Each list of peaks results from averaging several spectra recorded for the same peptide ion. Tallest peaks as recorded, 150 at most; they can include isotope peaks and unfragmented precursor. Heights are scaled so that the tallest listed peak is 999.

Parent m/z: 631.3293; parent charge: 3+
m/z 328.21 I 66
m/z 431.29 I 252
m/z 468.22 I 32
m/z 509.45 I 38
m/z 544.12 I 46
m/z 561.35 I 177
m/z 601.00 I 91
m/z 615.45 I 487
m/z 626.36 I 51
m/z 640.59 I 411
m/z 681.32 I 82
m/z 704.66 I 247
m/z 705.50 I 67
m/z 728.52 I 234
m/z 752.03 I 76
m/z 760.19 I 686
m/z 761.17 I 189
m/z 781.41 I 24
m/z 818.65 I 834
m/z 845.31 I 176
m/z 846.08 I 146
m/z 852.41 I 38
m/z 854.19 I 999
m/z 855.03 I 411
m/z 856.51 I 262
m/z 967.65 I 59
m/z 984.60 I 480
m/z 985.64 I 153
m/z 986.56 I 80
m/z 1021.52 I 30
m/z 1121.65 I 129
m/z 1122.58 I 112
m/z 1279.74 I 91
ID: GQAVEQGTHQQLLAAQGR
Confidence in the match: 99%
Modifications: none; Chemical formula: C78H130N28O27; Intensity explained: 72%; Residues the ladder does not order: G1-Q2, V4-E5, G7-T8, L13-A14, A15-R18
Interpreted peaks: 431.29 = y4, 615.45 = y6, 728.52 = y7, 856.51 = y8, 984.60 = y9, 1121.65 = y10, 561.35 = y10++, 1279.74 = y12, 640.59 = y12++, 704.66 = y13++, 818.65 = y15++, 854.19 = y16++, 967.65 = y9-NH3, 468.22 = b5-NH3, 328.21 = a4, 845.31 = y16-H2O++ or y16-NH3++, 985.64 = y9 iso1, 1122.58 = y10 iso1

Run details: The sample comes from Escherichia coli. Ions fragmented via HCD. The fragment scans are low resolution (about ±0.5 m/z).